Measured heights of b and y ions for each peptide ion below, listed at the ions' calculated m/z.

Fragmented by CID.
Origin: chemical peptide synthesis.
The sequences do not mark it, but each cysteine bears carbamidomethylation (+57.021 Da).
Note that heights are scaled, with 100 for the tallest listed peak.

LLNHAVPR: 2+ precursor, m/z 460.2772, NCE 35
> 175.119 ... 5.9 = y1
> 227.175 ... 12.5 = b2
> 272.172 ... 44.5 = y2
> 275.161 ... 0.4 = b5^2
> 290.172 ... 25.3 = y5^2
> 341.218 ... 8.1 = b3
> 347.193 ... 100.0 = y6^2
> 371.240 ... 34.5 = y3
> 373.221 ... 0.1 = b7^2
> 403.735 ... 30.2 = y7^2
> 442.277 ... 92.7 = y4
> 478.277 ... 11.7 = b4
> 549.314 ... 19.7 = b5
> 579.336 ... 43.7 = y5
> 648.383 ... 35.8 = b6
> 693.379 ... 51.0 = y6
> 745.436 ... 1.2 = b7
> 806.463 ... 1.7 = y7

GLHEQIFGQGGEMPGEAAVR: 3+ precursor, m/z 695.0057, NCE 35
> 219.111 ... 0.4 = b4^2
> 273.156 ... 0.6 = y5^2
> 274.187 ... 4.1 = y2
> 283.140 ... 1.3 = b5^2
> 308.172 ... 1.9 = b3
> 345.224 ... 7.0 = y3
> 350.193 ... 85.8 = y7^2
> 413.216 ... 2.8 = b7^2
> 415.713 ... 22.7 = y8^2
> 416.262 ... 52.1 = y4
> 437.214 ... 2.5 = b4
> 441.727 ... 2.3 = b8^2
> 480.234 ... 4.0 = y9^2
> 505.756 ... 11.8 = b9^2
> 534.267 ... 14.4 = b10^2
> 537.256 ... 13.3 = y11^2
> 545.304 ... 14.7 = y5
> 562.778 ... 11.6 = b11^2
> 565.273 ... 7.7 = b5
> 601.285 ... 6.5 = y12^2
> 602.326 ... 41.5 = y6
> 627.299 ... 100.0 = b12^2
> 629.796 ... 21.8 = y13^2
> 678.357 ... 56.6 = b6
> 699.378 ... 44.5 = y7
> 703.330 ... 5.8 = y14^2
> 741.346 ... 13.8 = b14^2
> 759.872 ... 4.2 = y15^2
> 769.856 ... 5.6 = b15^2
> 823.901 ... 2.1 = y16^2
> 825.425 ... 29.0 = b7
> 830.419 ... 60.2 = y8
> 834.378 ... 18.1 = b16^2
> 869.896 ... 13.3 = b17^2
> 882.447 ... 6.8 = b8
> 888.423 ... 4.7 = y17^2
> 905.415 ... 18.5 = b18^2
> 954.949 ... 24.1 = b19^2
> 959.461 ... 12.2 = y9
> 1010.505 ... 24.4 = b9
> 1013.494 ... 1.5 = y19^2
> 1016.483 ... 10.9 = y10
> 1067.527 ... 9.1 = b10
> 1073.504 ... 15.5 = y11
> 1124.548 ... 6.7 = b11
> 1201.563 ... 1.0 = y12
> 1253.591 ... 19.3 = b12
> 1258.584 ... 0.9 = y13
> 1384.631 ... 24.1 = b13

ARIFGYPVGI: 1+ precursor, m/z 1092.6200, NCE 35
> 341.230 ... 4.7 = b3
> 385.245 ... 56.2 = y4
> 488.298 ... 11.4 = b4
> 545.319 ... 24.4 = b5
> 548.308 ... 15.2 = y5
> 708.383 ... 100.0 = b6
> 752.398 ... 11.4 = y7
> 805.436 ... 7.9 = b7
> 865.482 ... 9.1 = y8
> 904.504 ... 43.2 = b8
> 961.525 ... 80.8 = b9
> 1021.583 ... 3.8 = y9

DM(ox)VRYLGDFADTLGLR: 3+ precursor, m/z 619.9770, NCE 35
> 173.116 ... 0.1 = y3^2
> 175.119 ... 1.7 = y1
> 259.623 ... 1.0 = b4^2
> 263.070 ... 4.5 = b2
> 280.182 ... 1.4 = y5^2
> 288.203 ... 12.4 = y2
> 337.695 ... 2.3 = y6^2
> 341.155 ... 2.0 = b5^2
> 345.224 ... 78.1 = y3
> 362.138 ... 2.5 = b3
> 373.214 ... 3.3 = y7^2
> 397.697 ... 6.2 = b6^2
> 426.208 ... 3.5 = b7^2
> 446.748 ... 15.2 = y8^2
> 458.309 ... 32.3 = y4
> 483.721 ... 26.1 = b8^2
> 504.261 ... 3.8 = y9^2
> 518.239 ... 6.9 = b4
> 557.255 ... 95.3 = b9^2
> 559.356 ... 29.2 = y5
> 589.314 ... 8.6 = y11^2
> 592.774 ... 100.0 = b10^2
> 650.287 ... 33.6 = b11^2
> 670.846 ... 6.0 = y12^2
> 674.383 ... 92.2 = y6
> 681.302 ... 2.9 = b5
> 700.811 ... 69.5 = b12^2
> 745.420 ... 50.2 = y7
> 748.896 ... 69.6 = y13^2
> 757.353 ... 78.9 = b13^2
> 785.864 ... 31.1 = b14^2
> 794.387 ... 15.1 = b6
> 798.431 ... 5.4 = y14^2
> 842.406 ... 29.2 = b15^2
> 851.408 ... 8.4 = b7
> 871.948 ... 1.7 = y15^2
> 892.489 ... 7.4 = y8
> 966.435 ... 22.0 = b8
> 1007.516 ... 2.1 = y9
> 1064.537 ... 6.8 = y10
> 1113.503 ... 5.5 = b9
> 1184.541 ... 2.5 = b10
> 1299.567 ... 0.5 = b11
> 1340.684 ... 0.7 = y12
> 1400.615 ... 0.3 = b12
> 1570.721 ... 0.2 = b14

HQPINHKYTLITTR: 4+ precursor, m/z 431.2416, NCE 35
> 175.119 ... 3.3 = y1
> 189.111 ... 4.2 = y3^2
> 238.634 ... 1.7 = b4^2
> 243.126 ... 1.0 = b6^3
> 245.653 ... 15.0 = y4^2
> 266.125 ... 7.0 = b2
> 276.167 ... 12.0 = y2
> 295.656 ... 0.4 = b5^2
> 302.195 ... 3.2 = y5^2
> 332.534 ... 0.3 = y8^3
> 340.179 ... 2.5 = b8^3
> 352.719 ... 1.5 = y6^2
> 363.178 ... 2.5 = b3
> 364.185 ... 6.8 = b6^2
> 373.861 ... 6.6 = b9^3
> 377.214 ... 100.0 = y3
> 378.221 ... 21.9 = y9^3
> 411.556 ... 52.6 = b10^3
> 416.235 ... 9.5 = y10^3
> 434.250 ... 3.7 = y7^2
> 449.251 ... 25.8 = b11^3
> 453.930 ... 1.1 = y11^3
> 476.262 ... 4.3 = b4
> 482.933 ... 6.4 = b12^3
> 486.281 ... 4.8 = y12^3
> 490.298 ... 37.3 = y4
> 498.298 ... 1.5 = y8^2
> 509.764 ... 7.9 = b8^2
> 516.616 ... 2.7 = b13^3
> 528.967 ... 2.9 = y13^3
> 560.288 ... 10.8 = b9^2
> 566.827 ... 6.3 = y9^2
> 590.305 ... 10.3 = b5
> 603.382 ... 6.7 = y5
> 616.830 ... 71.3 = b10^2
> 623.849 ... 9.5 = y10^2
> 673.372 ... 8.5 = b11^2
> 680.391 ... 0.3 = y11^2
> 704.430 ... 0.3 = y6
> 727.363 ... 0.9 = b6
> 774.420 ... 0.4 = b13^2
> 855.458 ... 0.1 = b7
> 867.493 ... 0.4 = y7
> 995.588 ... 0.1 = y8